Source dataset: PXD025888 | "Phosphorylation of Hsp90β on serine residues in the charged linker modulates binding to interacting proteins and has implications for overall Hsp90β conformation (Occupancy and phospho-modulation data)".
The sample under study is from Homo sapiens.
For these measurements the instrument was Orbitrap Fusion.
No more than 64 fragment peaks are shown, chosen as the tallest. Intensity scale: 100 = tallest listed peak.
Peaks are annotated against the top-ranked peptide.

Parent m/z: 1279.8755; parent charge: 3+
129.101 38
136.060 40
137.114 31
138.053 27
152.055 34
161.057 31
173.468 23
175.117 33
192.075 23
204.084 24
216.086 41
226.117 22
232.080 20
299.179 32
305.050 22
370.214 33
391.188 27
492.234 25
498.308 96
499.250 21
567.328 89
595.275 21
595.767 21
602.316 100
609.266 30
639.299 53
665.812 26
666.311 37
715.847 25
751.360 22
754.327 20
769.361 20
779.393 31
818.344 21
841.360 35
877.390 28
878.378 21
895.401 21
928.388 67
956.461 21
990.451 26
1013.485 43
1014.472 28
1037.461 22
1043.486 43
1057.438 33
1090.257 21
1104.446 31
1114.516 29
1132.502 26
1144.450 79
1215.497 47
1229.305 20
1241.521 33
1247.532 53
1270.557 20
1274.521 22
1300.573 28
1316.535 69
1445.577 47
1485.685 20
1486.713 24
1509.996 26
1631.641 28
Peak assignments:
175.117  y1 +R
391.188  y3 +SE
492.234  y4 +T
639.299  y5 +F
754.327  y6 +D
841.360  y7 +S
928.388  y8 +S
1057.438  y9 +E
1144.450  y10 +S
1215.497  y11 +A
1316.535  y12 +T
1445.577  y13 +E
1631.641  y14 +W
299.179  b3 +RAA
370.214  b4 +A
498.308  b5 +K
877.390  b8 +S[+79.9663]PD
990.451  b9 +L
818.344  b15++
567.328  b6-H3PO4
779.393  b8-H3PO4
769.361  b15-H3PO4++
878.378  b8 M+1
Best match: RAAAKS[+79.9663]PDLSNQNSDQANEEWETASESSDFTSER
ID confidence: fairly high
Modified residues: phosphorylation on S6
Formula: C152H234N47O68P
Calculated mass: 3836.6035 Da
Share of listed intensity explained: 44%
Backbone bonds with an ion: 19 of 33